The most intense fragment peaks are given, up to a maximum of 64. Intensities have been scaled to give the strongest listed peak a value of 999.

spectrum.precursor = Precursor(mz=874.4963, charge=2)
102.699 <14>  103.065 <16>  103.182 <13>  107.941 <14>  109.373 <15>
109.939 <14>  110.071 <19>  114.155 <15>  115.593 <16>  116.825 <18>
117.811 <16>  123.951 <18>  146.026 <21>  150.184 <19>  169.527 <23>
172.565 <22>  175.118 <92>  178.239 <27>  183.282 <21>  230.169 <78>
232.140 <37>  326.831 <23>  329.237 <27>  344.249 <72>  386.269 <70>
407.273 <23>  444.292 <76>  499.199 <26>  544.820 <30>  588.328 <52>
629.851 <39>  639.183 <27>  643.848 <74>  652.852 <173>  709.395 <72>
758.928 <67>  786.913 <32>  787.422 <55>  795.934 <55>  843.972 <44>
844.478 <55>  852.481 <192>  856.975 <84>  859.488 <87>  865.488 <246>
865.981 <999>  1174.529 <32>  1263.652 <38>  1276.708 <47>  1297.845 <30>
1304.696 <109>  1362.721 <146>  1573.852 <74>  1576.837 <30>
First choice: (tmt)-RVGSSATTVSEIVGR (near certain)
Modified residues: a TMT 6/10/11-plex tag on the N-terminus | Calculated mass: 1746.9791 Da | Precursor mass error: -0.6 ppm | Backbone bonds with an ion: 8 of 14 | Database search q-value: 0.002 | Protein: Long-chain-fatty-acid--CoA ligase ACSBG1 (ACSBG1, A0ABI7Z3X1) | Residues: 706-720 | Organism: Felis catus | Neutral mass: 1746.978 Da | Residues whose order the peaks leave open: G3-V9
Ion assignments:
102.699 <14>(unknown)  103.065 <16>(unknown)  103.182 <13>(unknown)  107.941 <14>(unknown)  109.373 <15>(unknown)
109.939 <14>(unknown)  110.071 <19>(unknown)  114.155 <15>(unknown)  115.593 <16>(unknown)  116.825 <18>(unknown)
117.811 <16>(unknown)  123.951 <18>(unknown)  146.026 <21>(unknown)  150.184 <19>(unknown)  169.527 <23>(unknown)
172.565 <22>(unknown)  175.118 <92>(y(1))  178.239 <27>(unknown)  183.282 <21>(unknown)  230.169 <78>(whole tag)
232.140 <37>(y(2))  326.831 <23>(unknown)  329.237 <27>(unknown)  344.249 <72>(unknown)  386.269 <70>(b(1))
407.273 <23>(unknown)  444.292 <76>(y(4))  499.199 <26>(unknown)  544.820 <30>(b(9)++)  588.328 <52>(b(10)++)
629.851 <39>(unknown)  639.183 <27>(unknown)  643.848 <74>(b(11)-H2O++)  652.852 <173>(b(11)++)  709.395 <72>(b(12)++)
758.928 <67>(b(13)++)  786.913 <32>(unknown)  787.422 <55>(unknown)  795.934 <55>(unknown)  843.972 <44>(unknown)
844.478 <55>(unknown)  852.481 <192>(unknown)  856.975 <84>(unknown)  859.488 <87>(unknown)  865.488 <246>(parent-H2O++)
865.981 <999>(parent-NH3++)  1174.529 <32>(unknown)  1263.652 <38>(y(13))  1276.708 <47>(a(11))  1297.845 <30>(unknown)
1304.696 <109>(b(11))  1362.721 <146>(y(14))  1573.852 <74>(b(14))  1576.837 <30>(unknown)

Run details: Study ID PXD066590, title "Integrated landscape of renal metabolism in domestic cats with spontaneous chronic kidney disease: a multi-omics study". The origin of the sample is Felis catus. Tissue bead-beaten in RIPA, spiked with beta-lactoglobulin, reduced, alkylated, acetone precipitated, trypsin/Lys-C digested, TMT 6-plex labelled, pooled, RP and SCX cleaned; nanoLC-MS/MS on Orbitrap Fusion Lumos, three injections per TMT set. Recorded for this sample: material: kidney cortex. Digested with trypsin. Measurements were performed with Orbitrap Fusion Lumos as the instrument.